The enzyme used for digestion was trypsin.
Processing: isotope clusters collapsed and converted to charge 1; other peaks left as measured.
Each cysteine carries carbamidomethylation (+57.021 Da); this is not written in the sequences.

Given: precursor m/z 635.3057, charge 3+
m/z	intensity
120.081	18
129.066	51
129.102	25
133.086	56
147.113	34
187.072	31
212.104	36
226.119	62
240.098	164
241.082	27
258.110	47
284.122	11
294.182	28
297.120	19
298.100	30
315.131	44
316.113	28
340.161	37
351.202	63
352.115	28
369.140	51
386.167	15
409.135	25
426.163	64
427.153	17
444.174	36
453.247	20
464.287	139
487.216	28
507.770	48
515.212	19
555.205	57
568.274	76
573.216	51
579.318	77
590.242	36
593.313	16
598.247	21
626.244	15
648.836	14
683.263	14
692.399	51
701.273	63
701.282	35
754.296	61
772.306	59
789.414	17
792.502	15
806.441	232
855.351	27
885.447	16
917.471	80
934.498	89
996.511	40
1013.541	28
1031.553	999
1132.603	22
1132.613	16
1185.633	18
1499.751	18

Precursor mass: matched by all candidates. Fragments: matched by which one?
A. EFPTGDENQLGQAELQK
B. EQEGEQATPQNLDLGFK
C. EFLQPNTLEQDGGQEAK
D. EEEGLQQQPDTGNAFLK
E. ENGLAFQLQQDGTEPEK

Option B. How many b and y ions does each candidate match? 1 for A, 15 for B, 1 for C, 1 for D and 1 for E.

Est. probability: 99%
Matched peaks:
  147.11 y1 +K
  294.18 y2 +F
  351.20 y3 +G
  464.29 y4 +L
  579.32 y5 +D
  692.40 y6 +L
  806.44 y7 +N
  934.50 y8 +Q
  1031.55 y9 +P
  1132.60 y10 +T
  258.11 b2 +EQ
  444.17 b4 +EG
  573.22 b5 +E
  701.27 b6 +Q
  772.31 b7 +A
  129.10 y1-H2O
  789.41 y7-NH3
  917.47 y8-NH3
  1013.54 y9-H2O
  507.77 y9-NH3++
  1185.63 y11-H2O
  593.31 y11-H2O++
  1499.75 y14-H2O
  240.10 b2-H2O
  241.08 b2-NH3
  369.14 b3-H2O
  426.16 b4-H2O
  555.21 b5-H2O
  683.26 b6-H2O
  754.30 b7-H2O
  855.35 b8-H2O
  187.07 int EG
  226.12 int PQ
  297.12 int QEG-H2O
  315.13 int QEG
  316.11 int EGE
  340.16 int PQN
  386.17 int GEQA
  453.25 int PQNL
  568.27 int PQNLD
  120.08 Imm-F